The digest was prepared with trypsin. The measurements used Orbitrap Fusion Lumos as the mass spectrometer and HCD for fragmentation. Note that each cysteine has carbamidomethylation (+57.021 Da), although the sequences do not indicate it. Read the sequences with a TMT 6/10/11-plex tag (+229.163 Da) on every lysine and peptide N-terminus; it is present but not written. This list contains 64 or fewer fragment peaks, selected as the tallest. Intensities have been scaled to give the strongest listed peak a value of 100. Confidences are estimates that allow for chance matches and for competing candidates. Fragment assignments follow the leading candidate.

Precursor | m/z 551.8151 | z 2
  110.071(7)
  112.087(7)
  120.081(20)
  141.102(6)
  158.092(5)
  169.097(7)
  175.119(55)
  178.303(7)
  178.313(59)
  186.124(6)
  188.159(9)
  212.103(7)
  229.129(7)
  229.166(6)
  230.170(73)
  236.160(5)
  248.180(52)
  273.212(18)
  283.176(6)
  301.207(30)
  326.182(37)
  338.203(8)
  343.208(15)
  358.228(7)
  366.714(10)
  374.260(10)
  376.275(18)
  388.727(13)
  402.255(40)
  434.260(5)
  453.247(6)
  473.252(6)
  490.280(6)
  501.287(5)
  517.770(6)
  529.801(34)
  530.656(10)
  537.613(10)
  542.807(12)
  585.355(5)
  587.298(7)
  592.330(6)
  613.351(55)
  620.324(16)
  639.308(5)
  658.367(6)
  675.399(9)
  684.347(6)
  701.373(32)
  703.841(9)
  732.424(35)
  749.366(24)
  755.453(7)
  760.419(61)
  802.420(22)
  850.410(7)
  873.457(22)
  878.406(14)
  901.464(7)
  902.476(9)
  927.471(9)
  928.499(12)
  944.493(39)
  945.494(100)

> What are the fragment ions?
  175.12 y1 +R
  343.21 y3 +PA
  490.28 y4 +F
  701.37 y6 +PN
  802.42 y7 +T
  301.21 b1 +A
  402.26 b2 +T
  613.35 b4 +PN
  760.42 b5 +F
  158.09 y1-NH3
  229.13 y2-NH3
  326.18 y3-NH3
  473.25 y4-NH3
  587.30 y5-NH3
  684.35 y6-NH3
  273.21 a1
  374.26 a2
  585.36 a4
  732.42 a5
  542.81 p-H2O(2+)
  112.09 immonium R-NH3
  120.08 immonium F
  230.17 whole tag

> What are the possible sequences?
- ATPNFPAR - 99%